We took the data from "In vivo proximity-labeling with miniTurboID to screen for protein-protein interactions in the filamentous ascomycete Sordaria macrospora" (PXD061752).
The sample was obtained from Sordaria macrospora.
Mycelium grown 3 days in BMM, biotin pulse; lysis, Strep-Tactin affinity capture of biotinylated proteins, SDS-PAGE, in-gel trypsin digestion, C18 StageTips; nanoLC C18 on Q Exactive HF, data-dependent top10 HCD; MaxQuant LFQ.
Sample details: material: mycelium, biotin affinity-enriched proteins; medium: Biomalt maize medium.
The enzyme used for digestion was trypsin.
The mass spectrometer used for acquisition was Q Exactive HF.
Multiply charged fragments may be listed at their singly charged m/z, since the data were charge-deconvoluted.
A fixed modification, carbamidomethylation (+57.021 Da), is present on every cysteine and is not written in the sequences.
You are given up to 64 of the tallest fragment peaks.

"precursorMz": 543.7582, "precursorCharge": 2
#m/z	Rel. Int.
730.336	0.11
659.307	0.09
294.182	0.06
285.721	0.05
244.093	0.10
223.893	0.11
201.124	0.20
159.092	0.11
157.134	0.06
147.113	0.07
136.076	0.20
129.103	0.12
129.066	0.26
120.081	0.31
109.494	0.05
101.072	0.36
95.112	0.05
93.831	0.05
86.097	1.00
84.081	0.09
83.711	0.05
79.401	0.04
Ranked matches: {"GADLASDYFK": "secure, 99%"}
Mass error: -1.0 ppm; Intensity explained: 79%; Protein match: GTP cyclohydrolase II (SMACR_07018, A0A8S8ZCW7); Residues: 416-425; Species: Sordaria macrospora; Order taken from the database: G1-A2, S6-Y8
Marked peaks: imm K-NH3 at 84.08; imm L/I at 86.10; a2 at 101.07; imm F at 120.08; b2 at 129.07; y1-H2O at 129.10; imm Y at 136.08; y1 at 147.11; b3 at 244.09; y2 at 294.18; y5 at 659.31; y6 at 730.34